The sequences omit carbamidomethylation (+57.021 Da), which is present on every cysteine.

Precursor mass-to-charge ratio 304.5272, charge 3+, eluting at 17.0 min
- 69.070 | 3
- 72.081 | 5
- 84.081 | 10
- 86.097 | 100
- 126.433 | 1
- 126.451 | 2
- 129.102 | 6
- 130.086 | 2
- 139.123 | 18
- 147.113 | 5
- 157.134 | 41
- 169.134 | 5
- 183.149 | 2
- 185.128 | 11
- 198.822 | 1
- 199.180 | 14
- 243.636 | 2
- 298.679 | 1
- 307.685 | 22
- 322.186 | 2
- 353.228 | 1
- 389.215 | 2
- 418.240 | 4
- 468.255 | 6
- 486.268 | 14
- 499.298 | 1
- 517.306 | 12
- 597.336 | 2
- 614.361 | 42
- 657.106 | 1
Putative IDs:
1) ALIPVRDK (confidence 99%)
Modifications: none
Elemental formula: C41H74N12O11
Theoretical neutral mass: 910.5600 Da
Precursor error: -0.3 ppm
Share of listed intensity explained: 80%
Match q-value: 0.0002
Protein's organism: Sordaria macrospora
Annotated peaks:
- 69.070 | 3 [none]
- 72.081 | 5 [V immonium]
- 84.081 | 10 [K-17 immonium]
- 86.097 | 100 [L/I immonium]
- 126.433 | 1 [none]
- 126.451 | 2 [none]
- 129.102 | 6 [y1-18]
- 130.086 | 2 [y1-17]
- 139.123 | 18 [none]
- 147.113 | 5 [y1]
- 157.134 | 41 [a2]
- 169.134 | 5 [none]
- 183.149 | 2 [none]
- 185.128 | 11 [b2]
- 198.822 | 1 [none]
- 199.180 | 14 [none]
- 243.636 | 2 [none]
- 298.679 | 1 [y5-18^2+]
- 307.685 | 22 [y5^2+]
- 322.186 | 2 [none]
- 353.228 | 1 [internal-PVR]
- 389.215 | 2 [none]
- 418.240 | 4 [y3]
- 468.255 | 6 [internal-PVRD]
- 486.268 | 14 [none]
- 499.298 | 1 [y4-18]
- 517.306 | 12 [y4]
- 597.336 | 2 [y5-17]
- 614.361 | 42 [y5]
- 657.106 | 1 [none]

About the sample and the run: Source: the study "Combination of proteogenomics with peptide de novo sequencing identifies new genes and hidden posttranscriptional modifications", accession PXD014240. Sampled organism(s): Sordaria macrospora. Sample details: strain: R19027 (wild type); genotype: wild type; genome: PRJNA391581; material: mycelium; time: 7 days; medium: BMM liquid medium; method: trypsin digestion, pH 8. The sample was digested using trypsin.